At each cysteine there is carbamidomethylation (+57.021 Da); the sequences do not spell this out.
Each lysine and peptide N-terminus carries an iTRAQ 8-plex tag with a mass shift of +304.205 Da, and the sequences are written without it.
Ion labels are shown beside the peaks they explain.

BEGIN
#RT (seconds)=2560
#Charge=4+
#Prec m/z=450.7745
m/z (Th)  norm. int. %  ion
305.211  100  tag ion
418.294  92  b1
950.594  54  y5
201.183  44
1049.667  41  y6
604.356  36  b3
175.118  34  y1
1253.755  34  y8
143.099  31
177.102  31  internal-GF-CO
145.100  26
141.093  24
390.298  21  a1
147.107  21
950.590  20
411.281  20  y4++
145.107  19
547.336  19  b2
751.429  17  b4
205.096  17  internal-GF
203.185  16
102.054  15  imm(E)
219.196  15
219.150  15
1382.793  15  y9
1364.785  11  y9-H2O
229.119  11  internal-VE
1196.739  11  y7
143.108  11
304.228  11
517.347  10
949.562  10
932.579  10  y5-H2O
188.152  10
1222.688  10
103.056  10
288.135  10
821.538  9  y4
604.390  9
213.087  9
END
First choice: IEGFVETLKR (99%)
Calculated monoisotopic mass: 1799.0766 Da
Mass error: -4.3 ppm
Intensity explained: 64%
Bonds covered: 7 of 9
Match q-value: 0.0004
Protein's organism: Mus musculus
Observed mass: 1799.069 Da

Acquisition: Source species: Mus musculus. Conditions of this sample: material: cultured fibroblast cells; time: 24 h treatment; medium: DMEM with 10% fetal bovine serum; mixed in run: normal NIH-3T3 and Ras-transformed NIH-3T3 cells treated with vehicle (DMSO), geldanamycin, PU-H71 or pochoxime A. The enzyme used for digestion was trypsin. Instrument | TripleTOF 5600.